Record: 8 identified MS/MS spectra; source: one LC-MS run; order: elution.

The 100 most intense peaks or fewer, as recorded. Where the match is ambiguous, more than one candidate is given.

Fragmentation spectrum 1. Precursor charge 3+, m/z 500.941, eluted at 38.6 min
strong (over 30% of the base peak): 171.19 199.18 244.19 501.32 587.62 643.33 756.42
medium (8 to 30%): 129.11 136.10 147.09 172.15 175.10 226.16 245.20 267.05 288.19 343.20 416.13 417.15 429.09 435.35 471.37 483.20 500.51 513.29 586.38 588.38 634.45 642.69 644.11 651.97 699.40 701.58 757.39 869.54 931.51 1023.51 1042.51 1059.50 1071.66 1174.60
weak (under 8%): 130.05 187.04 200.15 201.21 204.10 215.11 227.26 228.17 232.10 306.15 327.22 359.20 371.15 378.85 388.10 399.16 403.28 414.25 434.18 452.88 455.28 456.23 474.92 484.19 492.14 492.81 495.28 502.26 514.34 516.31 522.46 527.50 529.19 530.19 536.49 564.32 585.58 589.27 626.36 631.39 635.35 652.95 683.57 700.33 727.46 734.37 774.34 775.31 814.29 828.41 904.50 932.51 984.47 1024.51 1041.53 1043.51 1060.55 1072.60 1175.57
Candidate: VVQCSDLGLDKVPK (prob. 0.90)
Peaks accounted for: 171.19 is a2, 244.19 is y2, 643.33 is y12-H2O++ or y12-NH3++, 756.42 is y7, 199.18 is b2, 587.62 is y11++, 651.97 is y12++, 435.35 is y8++, 129.11 is y1-H2O, 701.58 is y13++, 226.16 is y2-H2O, 586.38 is y5, 147.09 is y1, 1174.60 is y11, 757.39 is y7 isotope, 869.54 is y8, 343.20 is y3, 1071.66 is y10, 471.37 is y4, 699.40 is y6, 536.49 is y10++, 492.81 is y9++, 378.85 is y7++, 1175.57 is y11 isotope, 327.22 is b3, 1072.60 is y10 isotope

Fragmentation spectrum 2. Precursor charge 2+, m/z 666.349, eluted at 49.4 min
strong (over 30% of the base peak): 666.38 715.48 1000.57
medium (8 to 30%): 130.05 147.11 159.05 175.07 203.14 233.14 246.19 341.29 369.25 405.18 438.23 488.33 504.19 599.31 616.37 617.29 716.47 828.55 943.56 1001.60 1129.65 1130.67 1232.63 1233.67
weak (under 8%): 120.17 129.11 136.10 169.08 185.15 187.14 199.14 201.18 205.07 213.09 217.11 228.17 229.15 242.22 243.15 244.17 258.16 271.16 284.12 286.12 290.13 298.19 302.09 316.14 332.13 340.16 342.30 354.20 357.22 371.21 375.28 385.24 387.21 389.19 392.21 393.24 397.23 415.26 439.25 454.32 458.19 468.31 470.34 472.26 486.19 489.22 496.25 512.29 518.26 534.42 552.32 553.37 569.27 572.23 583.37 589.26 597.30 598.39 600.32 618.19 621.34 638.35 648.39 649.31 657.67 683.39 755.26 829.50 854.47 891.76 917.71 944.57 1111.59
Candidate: VCEGDIVQLEVK (prob. 0.90)
Peaks accounted for: 715.48 is y6, 1000.57 is y9, 1232.63 is y11, 175.07 is a2, 203.14 is b2, 616.37 is y5, 1129.65 is y10, 488.33 is y4, 1233.67 is y11 isotope, 1001.60 is y9 isotope, 828.55 is y7, 716.47 is y6 isotope, 1130.67 is y10 isotope, 943.56 is y8, 246.19 is y2, 147.11 is y1, 599.31 is b6-H2O or y5-NH3, 504.19 is b5, 375.28 is y3, 129.11 is y1-H2O, 470.34 is y4-H2O, 228.17 is y2-H2O, 357.22 is y3-H2O, 371.21 is b4-H2O, 944.57 is y8 isotope, 829.50 is y7 isotope, 472.26 is y8++, 1111.59 is y10-H2O, 332.13 is b3, 389.19 is b4, 185.15 is b2-H2O, 486.19 is b5-H2O, 489.22 is y4 isotope

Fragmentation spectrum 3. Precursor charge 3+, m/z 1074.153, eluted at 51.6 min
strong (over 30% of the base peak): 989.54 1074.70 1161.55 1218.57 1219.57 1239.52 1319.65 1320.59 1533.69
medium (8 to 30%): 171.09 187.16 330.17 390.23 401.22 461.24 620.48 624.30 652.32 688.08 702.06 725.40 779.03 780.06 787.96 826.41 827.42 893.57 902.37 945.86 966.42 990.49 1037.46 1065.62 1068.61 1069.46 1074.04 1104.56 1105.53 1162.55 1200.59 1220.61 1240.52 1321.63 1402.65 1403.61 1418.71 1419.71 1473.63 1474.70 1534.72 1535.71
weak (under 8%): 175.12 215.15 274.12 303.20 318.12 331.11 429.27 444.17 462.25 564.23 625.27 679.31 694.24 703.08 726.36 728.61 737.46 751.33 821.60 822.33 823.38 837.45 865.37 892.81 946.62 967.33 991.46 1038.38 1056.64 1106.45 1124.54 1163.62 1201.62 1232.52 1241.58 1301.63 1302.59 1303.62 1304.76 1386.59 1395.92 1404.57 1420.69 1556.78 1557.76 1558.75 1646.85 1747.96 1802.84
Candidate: AVCTNYKGEASDYATLDVTGGDYTTYASQR (prob. 0.90)
Peaks accounted for: 1319.65 is y12, 1218.57 is y11, 1320.59 is y12 isotope, 1219.57 is y11 isotope, 1161.55 is y10, 1533.69 is y14, 1239.52 is b12, 989.54 is y8, 826.41 is y7, 1534.72 is y14 isotope, 1162.55 is y10 isotope, 461.24 is y4, 390.23 is y3, 624.30 is y5, 1418.71 is y13, 725.40 is y6, 779.03 is b15-H2O++, 1104.56 is y9, 1240.52 is b12 isotope, 990.49 is y8 isotope, 1473.63 is b14, 1419.71 is y13 isotope, 620.48 is b12++, 966.42 is b9, 827.42 is y7 isotope, 902.37 is b17++, 702.06 is b13++, 787.96 is b15++, 1402.65 is b13, 1037.46 is b10, 652.32 is b6, 171.09 is b2, 1403.61 is b13 isotope, 1200.59 is y11-H2O, 1105.53 is y9 isotope, 1474.70 is b14 isotope, 1556.78 is b15-H2O, 303.20 is y2, 175.12 is y1, 726.36 is y6 isotope, 1301.63 is y12-H2O, 274.12 is b3, 1646.85 is y15, 1038.38 is b10 isotope, 967.33 is b9 isotope, 837.45 is b8, 462.25 is y4 isotope, 1802.84 is b17, 1557.76 is b15-H2O isotope, 1747.96 is y16, 1124.54 is b11, 625.27 is y5 isotope, 444.17 is y4-NH3, 737.46 is b14++

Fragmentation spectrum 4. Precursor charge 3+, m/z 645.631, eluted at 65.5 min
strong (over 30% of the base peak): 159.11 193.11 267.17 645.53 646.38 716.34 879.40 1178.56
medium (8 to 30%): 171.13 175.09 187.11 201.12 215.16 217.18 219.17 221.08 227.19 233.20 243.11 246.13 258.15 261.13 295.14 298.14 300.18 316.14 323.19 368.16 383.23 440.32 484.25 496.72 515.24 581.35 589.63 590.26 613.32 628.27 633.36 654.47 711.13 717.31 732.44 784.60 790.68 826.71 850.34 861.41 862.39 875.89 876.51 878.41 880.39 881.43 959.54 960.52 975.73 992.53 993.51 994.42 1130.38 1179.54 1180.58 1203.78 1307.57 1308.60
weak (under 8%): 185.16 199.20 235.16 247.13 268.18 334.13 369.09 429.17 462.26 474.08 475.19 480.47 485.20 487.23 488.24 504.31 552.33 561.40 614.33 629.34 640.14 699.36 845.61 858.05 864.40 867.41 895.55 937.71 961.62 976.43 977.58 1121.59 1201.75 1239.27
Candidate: GYFFIEGELYCETHAR (prob. 0.90)
Peaks accounted for: 879.40 is y7, 193.11 is a2, 716.34 is y6, 1178.56 is y10, 992.53 is y8, 880.39 is y7 isotope, 1179.54 is y10 isotope, 221.08 is b2, 368.16 is b3, 590.26 is y10++, 711.13 is y12++, 861.41 is y7-H2O, 1307.57 is y11, 993.51 is y8 isotope, 717.31 is y6 isotope, 654.47 is y11++, 440.32 is y7++, 784.60 is y13++, 628.27 is b5, 484.25 is y4, 515.24 is b4, 175.09 is y1, 383.23 is y3, 613.32 is y5, 246.13 is y2, 496.72 is y8++, 858.05 is y14++, 487.23 is a4, 561.40 is y9++, 369.09 is b3 isotope, 1121.59 is y9, 845.61 is b14++

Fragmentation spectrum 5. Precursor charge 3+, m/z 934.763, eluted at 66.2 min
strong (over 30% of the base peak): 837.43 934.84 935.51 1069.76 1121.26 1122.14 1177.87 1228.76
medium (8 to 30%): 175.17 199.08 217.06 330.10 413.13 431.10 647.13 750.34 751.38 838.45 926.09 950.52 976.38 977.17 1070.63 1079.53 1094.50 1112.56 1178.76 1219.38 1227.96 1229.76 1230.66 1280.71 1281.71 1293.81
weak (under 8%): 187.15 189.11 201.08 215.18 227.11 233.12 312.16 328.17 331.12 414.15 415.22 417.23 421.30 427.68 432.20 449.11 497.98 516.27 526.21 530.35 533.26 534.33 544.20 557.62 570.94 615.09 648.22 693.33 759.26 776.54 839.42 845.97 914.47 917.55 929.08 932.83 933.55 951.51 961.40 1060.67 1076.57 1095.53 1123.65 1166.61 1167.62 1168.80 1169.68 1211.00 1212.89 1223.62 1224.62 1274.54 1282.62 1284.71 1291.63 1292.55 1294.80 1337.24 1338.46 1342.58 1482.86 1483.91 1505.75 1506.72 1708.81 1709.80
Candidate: ESMTLCWSRPESDGGSEISGYIIER (prob. 0.90)
Peaks accounted for: 1121.26 is y20++, 1177.87 is y21++, 1069.76 is y19++, 837.43 is y7, 838.45 is y7 isotope, 431.10 is b4-H2O, 950.52 is y8, 1293.81 is y23++, 750.34 is y6, 1280.71 is y12, 1227.96 is y22++, 976.38 is y18++, 330.10 is b3-H2O, 175.17 is y1, 217.06 is b2, 199.08 is b2-H2O, 1079.53 is y9, 1281.71 is y12 isotope, 1094.50 is b9, 751.38 is y6 isotope, 1223.62 is y11, 417.23 is y3, 530.35 is y4, 1166.61 is y10, 951.51 is y8 isotope, 1095.53 is b9 isotope, 1167.62 is y10 isotope, 693.33 is y5, 189.11 is a2, 544.20 is b5-H2O, 449.11 is b4, 1337.24 is y24++, 1709.80 is y16 isotope, 1224.62 is y11 isotope, 1708.81 is y16, 432.20 is b4-H2O isotope

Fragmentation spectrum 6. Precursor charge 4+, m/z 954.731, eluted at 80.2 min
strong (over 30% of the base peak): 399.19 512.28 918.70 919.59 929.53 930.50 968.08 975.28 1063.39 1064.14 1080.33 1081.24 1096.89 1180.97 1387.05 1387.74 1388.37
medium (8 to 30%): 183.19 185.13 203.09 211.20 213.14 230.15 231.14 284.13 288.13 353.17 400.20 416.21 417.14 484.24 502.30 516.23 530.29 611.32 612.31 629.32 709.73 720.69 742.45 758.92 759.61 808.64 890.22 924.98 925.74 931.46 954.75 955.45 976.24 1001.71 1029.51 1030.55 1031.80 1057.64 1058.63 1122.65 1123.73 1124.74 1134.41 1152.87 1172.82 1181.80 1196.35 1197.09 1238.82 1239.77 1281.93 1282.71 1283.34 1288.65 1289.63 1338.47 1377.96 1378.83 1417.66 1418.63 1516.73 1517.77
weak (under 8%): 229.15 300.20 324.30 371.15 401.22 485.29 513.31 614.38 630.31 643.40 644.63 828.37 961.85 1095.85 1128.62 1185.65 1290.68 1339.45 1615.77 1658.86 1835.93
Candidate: ETADLVWTKPLSDGGSPILGYVVECQKPGTAQWNR (prob. 0.90)
Peaks accounted for: 929.53 is y8, 1387.05 is y26++, 1080.33 is y19++, 918.70 is y16++, 399.19 is b4-H2O, 930.50 is y8 isotope, 975.28 is y17++, 1063.39 is y29+++, 1180.97 is y22++, 512.28 is b5-H2O, 1281.93 is y24++, 924.98 is y26+++, 1057.64 is y9, 530.29 is b5, 720.69 is y19+++, 417.14 is b4, 1516.73 is y13, 890.22 is y15++, 611.32 is b6-H2O, 1417.66 is y12, 1196.35 is y33+++, 213.14 is b2-H2O, 808.64 is y14++, 1123.73 is y20++ or b10-H2O, 1288.65 is y11, 629.32 is b6, 1031.80 is y18++, 1418.63 is y12 isotope, 1377.96 is y26-H2O++, 400.20 is b4-H2O isotope, 1338.47 is y25++, 502.30 is a5, 1517.77 is y13 isotope, 284.13 is b3-H2O, 1289.63 is y11 isotope, 1058.63 is y9 isotope, 709.73 is y12++, 612.31 is b6-H2O isotope, 203.09 is a2, 758.92 is y13++, 513.31 is b5-H2O isotope, 1185.65 is y10, 630.31 is b6 isotope, 1835.93 is y16, 1615.77 is y14

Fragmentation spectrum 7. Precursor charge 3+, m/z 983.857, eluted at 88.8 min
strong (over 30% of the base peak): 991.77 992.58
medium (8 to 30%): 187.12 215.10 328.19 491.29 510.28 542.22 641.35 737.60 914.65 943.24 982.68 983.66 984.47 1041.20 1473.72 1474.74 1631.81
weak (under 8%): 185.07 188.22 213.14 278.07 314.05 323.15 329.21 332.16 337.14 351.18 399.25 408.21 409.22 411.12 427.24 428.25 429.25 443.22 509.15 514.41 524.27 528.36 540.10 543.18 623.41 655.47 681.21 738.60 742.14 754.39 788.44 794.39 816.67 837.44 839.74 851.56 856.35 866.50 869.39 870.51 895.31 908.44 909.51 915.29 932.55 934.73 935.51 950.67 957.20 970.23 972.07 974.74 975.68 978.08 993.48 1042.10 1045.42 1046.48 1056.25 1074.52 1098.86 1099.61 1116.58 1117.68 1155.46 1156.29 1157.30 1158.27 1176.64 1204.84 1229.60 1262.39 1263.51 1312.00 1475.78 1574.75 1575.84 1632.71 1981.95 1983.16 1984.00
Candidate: TIIVDVLDVPGPVGTPFLAHNLTNESCK (prob. 0.90)
Peaks accounted for: 991.77 is y19++, 328.19 is b3, 215.10 is b2, 1473.72 is y13, 542.22 is b5, 1474.74 is y13 isotope, 187.12 is a2, 943.24 is y18++, 914.65 is y17++, 1041.20 is y20++, 1631.81 is y15, 641.35 is b6, 737.60 is y13++, 427.24 is b4, 524.27 is b5-H2O, 1116.58 is y10, 337.14 is y3, 543.18 is b5 isotope, 869.39 is b8, 681.21 is y6, 1574.75 is y14, 1981.95 is y19, 1632.71 is y15 isotope, 1045.42 is y9, 399.25 is a4, 754.39 is b7, 1229.60 is y11, 1117.68 is y10 isotope, 1575.84 is y14 isotope, 870.51 is b8 isotope, 794.39 is y7

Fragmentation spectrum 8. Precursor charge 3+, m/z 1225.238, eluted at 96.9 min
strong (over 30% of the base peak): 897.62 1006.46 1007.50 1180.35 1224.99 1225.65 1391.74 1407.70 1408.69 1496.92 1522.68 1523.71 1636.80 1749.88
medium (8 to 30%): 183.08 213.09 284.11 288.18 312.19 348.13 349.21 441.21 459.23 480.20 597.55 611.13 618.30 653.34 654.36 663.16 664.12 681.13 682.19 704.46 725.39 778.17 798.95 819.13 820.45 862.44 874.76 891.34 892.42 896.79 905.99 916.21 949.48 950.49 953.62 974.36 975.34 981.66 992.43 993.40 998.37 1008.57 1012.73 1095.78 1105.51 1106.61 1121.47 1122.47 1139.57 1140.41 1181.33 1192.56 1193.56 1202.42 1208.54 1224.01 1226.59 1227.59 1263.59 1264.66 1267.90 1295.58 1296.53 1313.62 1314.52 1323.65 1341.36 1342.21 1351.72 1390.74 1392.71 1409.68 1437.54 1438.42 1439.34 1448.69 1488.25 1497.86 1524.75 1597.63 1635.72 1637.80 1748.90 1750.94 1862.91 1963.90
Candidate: CPDYTCPITFSSPADITILLDGSASVGSHNFDTTK (prob. 0.90)
Peaks accounted for: 1006.46 is y9, 1408.69 is y14 isotope, 1407.70 is y14, 1522.68 is y15, 1523.71 is y15 isotope, 1636.80 is y16 isotope, 1007.50 is y9 isotope, 1180.35 is y23++, 1749.88 is y17 isotope, 1192.56 is y11, 1635.72 is y16, 1105.51 is y10, 1748.90 is y17, 1193.56 is y11 isotope, 725.39 is y6, 1263.59 is y12, 704.46 is y14++, 862.44 is y7, 949.48 is y8, 349.21 is y3, 1106.61 is y10 isotope, 288.18 is a3, 183.08 is b2-H2O

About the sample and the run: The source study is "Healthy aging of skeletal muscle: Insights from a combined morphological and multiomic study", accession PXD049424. The material is from Homo sapiens. Conditions of this sample: material: skeletal muscle biopsy; clinical group: healthy (no neuromuscular disorder); extract: whole tissue protein lysate, tryptic digest. Enzymatic digestion was performed using trypsin. The instrument in this experiment was Orbitrap Fusion Lumos; ions were fragmented by HCD. Fragments were measured at unit resolution, so match them within 0.5 m/z.